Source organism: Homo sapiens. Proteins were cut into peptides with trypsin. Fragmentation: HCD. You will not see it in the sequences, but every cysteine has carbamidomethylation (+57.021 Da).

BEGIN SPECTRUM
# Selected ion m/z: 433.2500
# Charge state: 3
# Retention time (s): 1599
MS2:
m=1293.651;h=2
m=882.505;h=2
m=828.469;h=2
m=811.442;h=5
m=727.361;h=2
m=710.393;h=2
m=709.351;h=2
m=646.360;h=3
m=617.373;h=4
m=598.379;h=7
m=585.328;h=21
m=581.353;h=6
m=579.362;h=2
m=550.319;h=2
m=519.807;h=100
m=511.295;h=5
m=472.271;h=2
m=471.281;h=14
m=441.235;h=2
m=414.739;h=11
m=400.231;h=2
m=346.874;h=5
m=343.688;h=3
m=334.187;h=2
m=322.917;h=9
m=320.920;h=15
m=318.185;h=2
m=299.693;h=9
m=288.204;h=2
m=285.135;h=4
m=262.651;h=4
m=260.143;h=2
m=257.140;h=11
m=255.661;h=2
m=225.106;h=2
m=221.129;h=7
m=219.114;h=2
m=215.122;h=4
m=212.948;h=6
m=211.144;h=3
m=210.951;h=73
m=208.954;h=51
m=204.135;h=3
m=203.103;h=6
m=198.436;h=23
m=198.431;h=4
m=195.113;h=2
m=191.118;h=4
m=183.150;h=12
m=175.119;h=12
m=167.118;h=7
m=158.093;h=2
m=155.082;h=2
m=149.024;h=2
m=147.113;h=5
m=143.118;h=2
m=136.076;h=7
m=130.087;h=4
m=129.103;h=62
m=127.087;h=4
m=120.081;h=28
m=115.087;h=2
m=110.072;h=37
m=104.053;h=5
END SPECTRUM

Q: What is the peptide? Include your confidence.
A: KMPLTEPLRGR
Probability: 0.90

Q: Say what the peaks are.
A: 175.119 y1 | 598.379 y5 | 299.693 y5²⁺ | 828.469 y7 | 414.739 y7²⁺ | 471.281 y8²⁺ | 519.807 y9²⁺ | 346.874 y9³⁺ | 585.328 y10²⁺ | 260.143 b2 | 158.093 y1-NH3 | 581.353 y5-NH3 | 710.393 y6-NH3 | 811.442 y7-NH3 | 511.295 y9-NH3²⁺ | 441.235 internal PLTE | 104.053 imm. M